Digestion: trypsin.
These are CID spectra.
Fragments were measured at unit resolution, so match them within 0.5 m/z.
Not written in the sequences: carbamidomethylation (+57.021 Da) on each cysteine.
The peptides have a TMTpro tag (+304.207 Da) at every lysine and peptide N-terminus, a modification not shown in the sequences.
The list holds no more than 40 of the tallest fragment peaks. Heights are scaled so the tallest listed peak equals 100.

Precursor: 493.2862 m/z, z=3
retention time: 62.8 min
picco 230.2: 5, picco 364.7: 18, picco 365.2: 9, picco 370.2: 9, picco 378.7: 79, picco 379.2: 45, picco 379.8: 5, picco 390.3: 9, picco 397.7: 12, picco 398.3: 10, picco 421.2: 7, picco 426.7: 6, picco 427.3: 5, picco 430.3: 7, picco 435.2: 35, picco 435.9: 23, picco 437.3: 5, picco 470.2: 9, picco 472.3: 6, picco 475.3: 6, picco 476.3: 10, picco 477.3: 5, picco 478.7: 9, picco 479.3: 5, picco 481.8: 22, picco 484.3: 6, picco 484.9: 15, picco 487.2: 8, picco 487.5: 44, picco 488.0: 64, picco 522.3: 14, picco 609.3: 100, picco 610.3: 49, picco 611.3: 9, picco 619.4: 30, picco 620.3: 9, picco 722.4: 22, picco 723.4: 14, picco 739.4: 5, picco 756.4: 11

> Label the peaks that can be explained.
[(522.3, "y4"), (609.3, "y5 +S"), (722.4, "y6 +I"), (430.3, "y7²⁺ +H"), (619.4, "b3 +LSN"), (756.4, "b4 +H"), (378.7, "b4²⁺"), (421.2, "y7-H2O²⁺"), (739.4, "b4-NH3"), (390.3, "a1"), (435.2, "y3 or b5²⁺"), (610.3, "y5+i"), (620.3, "b3+i")]

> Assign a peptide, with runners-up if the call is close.
LSNHISSLFR
ID confidence: 99%

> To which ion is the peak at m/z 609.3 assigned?
It is y5 at m/z 609.3: the last 5 residues (SSLFR), charge 1+.